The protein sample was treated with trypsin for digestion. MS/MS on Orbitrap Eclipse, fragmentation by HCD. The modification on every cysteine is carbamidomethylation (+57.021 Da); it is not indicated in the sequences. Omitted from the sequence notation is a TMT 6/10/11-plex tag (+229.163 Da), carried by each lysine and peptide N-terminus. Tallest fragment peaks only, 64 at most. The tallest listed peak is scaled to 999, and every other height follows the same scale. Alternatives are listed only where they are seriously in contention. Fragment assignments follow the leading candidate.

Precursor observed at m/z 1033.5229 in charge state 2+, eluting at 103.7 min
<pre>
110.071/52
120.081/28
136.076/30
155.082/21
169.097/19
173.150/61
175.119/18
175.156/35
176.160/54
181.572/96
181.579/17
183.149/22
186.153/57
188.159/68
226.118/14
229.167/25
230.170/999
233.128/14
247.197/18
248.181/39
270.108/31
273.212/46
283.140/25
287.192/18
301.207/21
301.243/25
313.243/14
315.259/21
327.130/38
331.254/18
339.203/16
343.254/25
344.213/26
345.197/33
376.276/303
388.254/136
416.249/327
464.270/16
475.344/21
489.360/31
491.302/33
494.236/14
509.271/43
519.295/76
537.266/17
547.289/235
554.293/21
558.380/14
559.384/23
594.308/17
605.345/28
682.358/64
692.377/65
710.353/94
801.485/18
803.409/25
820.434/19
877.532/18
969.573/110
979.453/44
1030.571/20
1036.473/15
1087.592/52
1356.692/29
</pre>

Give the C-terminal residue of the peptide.
The residue is lysine (K).

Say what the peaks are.
376.276 is y1, 491.302 is y2, 605.345 is y3, 692.377 is y4, 820.434 is y5, 1030.571 is y7, 1087.592 is y8, 1356.692 is y11, 416.249 is b1, 547.289 is b2, 710.353 is b3, 979.453 is b6, 1036.473 is b7, 803.409 is y5-NH3, 388.254 is a1, 519.295 is a2, 682.358 is a3, 155.082 is int. PG, 270.108 is int. PGD, 327.130 is int. PGDG, 339.203 is int. PLQ, 537.266 is int. PGDGPL, 136.076 is immonium Y, 230.170 is whole tag

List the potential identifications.
WMYPGDGPLQSNDK
Assignment confidence: very high, 99%
Lower-ranked matches: none in contention

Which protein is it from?
Rabphilin-3A (Rph3a, P47708), residues 9 to 22.